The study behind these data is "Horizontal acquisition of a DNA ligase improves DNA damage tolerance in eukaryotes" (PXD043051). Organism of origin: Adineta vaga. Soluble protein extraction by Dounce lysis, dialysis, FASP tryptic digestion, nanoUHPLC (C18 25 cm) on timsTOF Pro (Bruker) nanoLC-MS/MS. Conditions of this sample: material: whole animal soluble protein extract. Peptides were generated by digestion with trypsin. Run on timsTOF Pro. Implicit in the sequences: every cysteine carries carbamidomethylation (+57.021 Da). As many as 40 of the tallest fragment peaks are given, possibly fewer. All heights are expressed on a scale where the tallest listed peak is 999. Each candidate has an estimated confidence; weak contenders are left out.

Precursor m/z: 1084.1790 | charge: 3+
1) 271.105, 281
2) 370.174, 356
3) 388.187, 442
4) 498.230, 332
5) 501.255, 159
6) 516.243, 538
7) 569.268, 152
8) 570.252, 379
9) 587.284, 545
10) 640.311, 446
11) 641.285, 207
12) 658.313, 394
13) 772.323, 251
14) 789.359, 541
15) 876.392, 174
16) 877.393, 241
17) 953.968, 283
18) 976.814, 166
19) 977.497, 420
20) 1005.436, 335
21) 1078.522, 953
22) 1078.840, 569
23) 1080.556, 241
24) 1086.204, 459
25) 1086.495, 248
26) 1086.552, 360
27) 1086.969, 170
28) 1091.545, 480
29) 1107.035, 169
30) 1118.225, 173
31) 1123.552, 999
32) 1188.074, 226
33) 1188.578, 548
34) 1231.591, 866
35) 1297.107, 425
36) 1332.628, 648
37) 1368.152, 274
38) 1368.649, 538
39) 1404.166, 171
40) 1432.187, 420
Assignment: SNSVGAAAMSEPEIRPELIMESTTDATEWK (0.90)
Chemical formula: C137H220N36O51S2
Explained intensity: 75%
Bond coverage: 9 of 29
Order not fixed by the main ion series: S1-V4, G5-A6, P12-I14, R15-E21, S22-K30
Peak labels:
1) 271.105, 281 <b3-H2O>
2) 370.174, 356 <b4-H2O>
3) 388.187, 442 <b4>
4) 498.230, 332 <b6-H2O>
5) 501.255, 159 <none>
6) 516.243, 538 <b6>
7) 569.268, 152 <b7-H2O>
8) 570.252, 379 <b7-NH3>
9) 587.284, 545 <b7>
10) 640.311, 446 <b8-H2O>
11) 641.285, 207 <b8-NH3>
12) 658.313, 394 <b8>
13) 772.323, 251 <b9-NH3>
14) 789.359, 541 <b9>
15) 876.392, 174 <b10>
16) 877.393, 241 <none>
17) 953.968, 283 <y16^2>
18) 976.814, 166 <none>
19) 977.497, 420 <none>
20) 1005.436, 335 <b11>
21) 1078.522, 953 <precursor-NH3^3>
22) 1078.840, 569 <none>
23) 1080.556, 241 <none>
24) 1086.204, 459 <none>
25) 1086.495, 248 <none>
26) 1086.552, 360 <none>
27) 1086.969, 170 <none>
28) 1091.545, 480 <none>
29) 1107.035, 169 <b21^2>
30) 1118.225, 173 <none>
31) 1123.552, 999 <y19^2>
32) 1188.074, 226 <y20^2>
33) 1188.578, 548 <y20^2 isotope>
34) 1231.591, 866 <y21^2>
35) 1297.107, 425 <y22^2>
36) 1332.628, 648 <y23^2>
37) 1368.152, 274 <y24^2>
38) 1368.649, 538 <y24^2 isotope>
39) 1404.166, 171 <none>
40) 1432.187, 420 <y26^2>